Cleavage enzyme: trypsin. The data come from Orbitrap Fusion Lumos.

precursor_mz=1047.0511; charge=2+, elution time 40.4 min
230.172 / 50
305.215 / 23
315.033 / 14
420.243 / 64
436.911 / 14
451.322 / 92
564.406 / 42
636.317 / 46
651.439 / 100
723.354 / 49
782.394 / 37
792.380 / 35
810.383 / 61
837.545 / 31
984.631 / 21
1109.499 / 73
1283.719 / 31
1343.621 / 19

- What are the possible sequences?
  (+304.21)-DSESSPSDFSVSLK(+304.21)
Assignment confidence: 99%

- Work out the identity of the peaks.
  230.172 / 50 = unknown
305.215 / 23 = tag ion
315.033 / 14 = unknown
420.243 / 64 = b1
436.911 / 14 = unknown
451.322 / 92 = y1
564.406 / 42 = y2
636.317 / 46 = b3
651.439 / 100 = y3
723.354 / 49 = b4
782.394 / 37 = unknown
792.380 / 35 = b5-H2O
810.383 / 61 = b5
837.545 / 31 = y5
984.631 / 21 = unknown
1109.499 / 73 = b8
1283.719 / 31 = y9
1343.621 / 19 = unknown

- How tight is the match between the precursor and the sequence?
  The m/z should be 1047.0483 in theory, so the error is +2.6 ppm.

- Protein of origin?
  Cytoplasmic protein NCK2 (Nck2, O55033), residues 312 to 325.